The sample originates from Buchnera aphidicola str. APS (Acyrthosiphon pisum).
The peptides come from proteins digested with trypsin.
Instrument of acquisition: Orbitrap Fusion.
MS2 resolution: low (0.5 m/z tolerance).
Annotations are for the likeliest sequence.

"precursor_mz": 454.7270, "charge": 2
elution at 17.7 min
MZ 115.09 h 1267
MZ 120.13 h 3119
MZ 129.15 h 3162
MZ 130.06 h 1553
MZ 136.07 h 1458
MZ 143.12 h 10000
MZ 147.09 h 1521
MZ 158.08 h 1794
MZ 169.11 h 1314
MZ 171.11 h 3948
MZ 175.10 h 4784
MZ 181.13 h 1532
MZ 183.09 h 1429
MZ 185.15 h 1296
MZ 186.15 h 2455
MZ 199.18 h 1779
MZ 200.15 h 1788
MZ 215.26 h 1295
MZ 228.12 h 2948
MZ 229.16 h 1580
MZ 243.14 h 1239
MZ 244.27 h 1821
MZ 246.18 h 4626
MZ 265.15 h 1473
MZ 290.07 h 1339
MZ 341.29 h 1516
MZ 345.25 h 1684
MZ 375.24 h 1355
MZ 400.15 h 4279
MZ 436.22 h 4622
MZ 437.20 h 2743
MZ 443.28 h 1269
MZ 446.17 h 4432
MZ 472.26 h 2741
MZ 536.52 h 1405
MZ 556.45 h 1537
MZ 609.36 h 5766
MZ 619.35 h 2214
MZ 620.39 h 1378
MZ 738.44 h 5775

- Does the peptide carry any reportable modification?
  None to report.

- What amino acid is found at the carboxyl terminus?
  Arginine, written R.

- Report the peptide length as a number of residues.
  8 residues.

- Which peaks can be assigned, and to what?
    175.10 y1 +R
  246.18 y2 +A
  375.24 y3 +E
  609.36 y5 +YA
  738.44 y6 +E
  171.11 b2 +GL
  158.08 y1-NH3
  228.12 y2-H2O
  143.12 a2
  136.07 immonium Y

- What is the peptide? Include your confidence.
  1. GLEYAEAR, probability 99%

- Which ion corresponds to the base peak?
  It is a2 at m/z 143.12: the first 2 residues (GL), charge 1+, minus CO.

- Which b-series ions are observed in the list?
  b2.

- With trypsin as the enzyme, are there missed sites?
  No missed sites.